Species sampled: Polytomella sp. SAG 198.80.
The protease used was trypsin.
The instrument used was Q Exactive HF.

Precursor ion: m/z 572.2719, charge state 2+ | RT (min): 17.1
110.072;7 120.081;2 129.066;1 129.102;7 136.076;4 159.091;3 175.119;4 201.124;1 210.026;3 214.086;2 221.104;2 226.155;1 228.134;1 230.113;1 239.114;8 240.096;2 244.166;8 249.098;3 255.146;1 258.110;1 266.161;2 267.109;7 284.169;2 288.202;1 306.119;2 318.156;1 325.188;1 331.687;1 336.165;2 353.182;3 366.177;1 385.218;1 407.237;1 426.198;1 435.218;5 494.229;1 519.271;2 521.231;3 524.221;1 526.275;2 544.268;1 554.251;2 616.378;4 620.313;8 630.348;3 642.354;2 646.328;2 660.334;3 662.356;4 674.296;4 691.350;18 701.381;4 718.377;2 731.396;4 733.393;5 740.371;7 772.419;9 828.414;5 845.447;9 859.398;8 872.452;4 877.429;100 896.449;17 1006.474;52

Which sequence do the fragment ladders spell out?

Precursor: m/z 572.2719; charge: 2+; neutral mass: 1142.529 Da.

y ions: C-terminus first, starting mass water plus a proton (19.018):
y1 175.119: +156.101 = R
y ion 519.271: +344.152 = a gap that this step does not resolve
y ion 620.313: +101.042 = T
y ion 691.350: +71.037 = A
y ion 877.429: +186.079 = W
y ion 1006.474: +129.045 = E
MH+ exceeds the last y ion by 137.06, corresponding to H

b series, N-terminal end first, starting from the mass of a proton (1.007):
b2 267.109: +266.102 = perhaps E + H (order unknown)
b4 524.221: +257.112 = perhaps A + W, or E + Q (order unknown)

What the steps support is HEWAT<gap 344.152>R; they leave the rest open.

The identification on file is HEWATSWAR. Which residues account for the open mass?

SWA accounts for the 344.152 gap (calc. 344.148).
Whole peptide: calculated 1142.526 Da, measured 1142.529.

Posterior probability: 0.99
Peak labels: y7 = 877.43 | y8 = 1006.47 | y6 = 691.35 | a2 = 239.11 | y5 = 620.31 | H immonium = 110.07 | b2 = 267.11 | y1 = 175.12 | W immonium = 159.09 | b2-H2O = 249.10 | y4 = 519.27 | b4 = 524.22